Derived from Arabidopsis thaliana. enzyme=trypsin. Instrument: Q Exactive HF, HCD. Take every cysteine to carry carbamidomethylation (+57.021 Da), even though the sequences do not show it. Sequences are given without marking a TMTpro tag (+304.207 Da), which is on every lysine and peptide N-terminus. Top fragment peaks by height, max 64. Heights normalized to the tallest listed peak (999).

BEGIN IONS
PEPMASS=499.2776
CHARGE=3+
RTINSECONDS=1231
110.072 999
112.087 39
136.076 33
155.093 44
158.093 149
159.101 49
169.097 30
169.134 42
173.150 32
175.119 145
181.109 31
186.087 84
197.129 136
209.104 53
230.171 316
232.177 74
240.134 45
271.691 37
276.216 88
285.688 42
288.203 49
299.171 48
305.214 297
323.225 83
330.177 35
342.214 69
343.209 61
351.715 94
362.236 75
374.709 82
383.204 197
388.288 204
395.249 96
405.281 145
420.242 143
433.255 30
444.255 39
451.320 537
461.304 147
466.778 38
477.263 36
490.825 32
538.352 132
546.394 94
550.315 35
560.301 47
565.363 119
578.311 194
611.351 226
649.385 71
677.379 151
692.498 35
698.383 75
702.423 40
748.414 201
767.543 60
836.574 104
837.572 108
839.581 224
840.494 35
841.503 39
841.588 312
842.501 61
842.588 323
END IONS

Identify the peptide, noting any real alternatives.
N(deam)GTVAHCK
Confidence: confident, 99%
Other candidates: none

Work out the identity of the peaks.
110.072  imm(H)
451.320  y(1)+
305.214  tag ion
611.351  y(2)+
748.414  b(5)+
578.311  b(3)+
677.379  b(4)+
420.242  b(1)+
374.709  y(3)++
649.385  a(4)+
560.301  b(3)-H2O+
477.263  b(2)+
550.315  a(3)+

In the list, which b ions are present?
b1, b2, b3, b4 and b5.

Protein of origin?
Callose synthase 12 (CALS12, Q9ZT82), residues 241 to 248; it is shared, with other genes numbering 3.